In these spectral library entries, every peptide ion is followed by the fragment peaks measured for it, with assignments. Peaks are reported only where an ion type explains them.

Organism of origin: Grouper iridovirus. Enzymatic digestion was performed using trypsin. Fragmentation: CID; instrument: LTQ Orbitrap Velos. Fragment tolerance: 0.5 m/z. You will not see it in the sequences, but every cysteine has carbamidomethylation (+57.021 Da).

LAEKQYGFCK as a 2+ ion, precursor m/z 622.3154
> pico m/z 307.11, int. 9 [y2]
> pico m/z 511.26, int. 19 [y4]
> pico m/z 530.46, int. 17 [y8++]
> pico m/z 552.27, int. 7 [b5-H2O]
> pico m/z 553.28, int. 8 [b5-NH3]
> pico m/z 565.81, int. 25 [y9++]
> pico m/z 570.47, int. 13 [b5]
> pico m/z 571.43, int. 7 [b5 13C]
> pico m/z 613.39, int. 100 [precursor-H2O++]
> pico m/z 674.34, int. 20 [y5]
> pico m/z 733.49, int. 6 [b6]
> pico m/z 784.46, int. 7 [y6-H2O]
> pico m/z 785.37, int. 10 [y6-NH3]
> pico m/z 802.41, int. 19 [y6]
> pico m/z 803.40, int. 8 [y6 13C]
> pico m/z 930.50, int. 9 [y7]
> pico m/z 1059.54, int. 9 [y8]
Probability correct: 0.99

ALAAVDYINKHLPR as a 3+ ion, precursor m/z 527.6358
> pico m/z 185.03, int. 6 [b2]
> pico m/z 256.14, int. 4 [b3]
> pico m/z 327.20, int. 2 [b4]
> pico m/z 466.73, int. 18 [b9++]
> pico m/z 578.51, int. 10 [y9++]
> pico m/z 628.18, int. 18 [y10++]
> pico m/z 663.66, int. 24 [y11++]
> pico m/z 699.20, int. 100 [y12++]
Probability correct: 0.99

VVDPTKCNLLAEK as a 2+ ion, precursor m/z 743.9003
> pico m/z 276.27, int. 2 [y2]
> pico m/z 314.19, int. 5 [b3]
> pico m/z 347.24, int. 7 [y3]
> pico m/z 460.35, int. 6 [y4]
> pico m/z 538.98, int. 6 [y9++]
> pico m/z 578.57, int. 11 [y10-H2O++]
> pico m/z 587.51, int. 100 [y10++]
> pico m/z 645.08, int. 35 [y11++]
> pico m/z 687.52, int. 3 [y6]
> pico m/z 694.61, int. 10 [y12++]
> pico m/z 735.13, int. 9 [precursor-H2O++]
> pico m/z 829.43, int. 2 [y7-H2O]
> pico m/z 830.44, int. 3 [y7-NH3]
> pico m/z 847.53, int. 14 [y7]
> pico m/z 848.53, int. 4 [y7 13C]
> pico m/z 975.52, int. 7 [y8]
> pico m/z 976.62, int. 4 [y8 13C]
> pico m/z 1027.58, int. 4 [b9]
> pico m/z 1028.59, int. 3 [b9 13C]
> pico m/z 1076.65, int. 2 [y9]
> pico m/z 1140.67, int. 4 [b10]
> pico m/z 1173.72, int. 13 [y10]
> pico m/z 1174.71, int. 8 [y10 13C]
> pico m/z 1211.66, int. 2 [b11]
> pico m/z 1288.70, int. 5 [y11]
> pico m/z 1289.74, int. 3 [y11 13C]
Probability correct: 0.99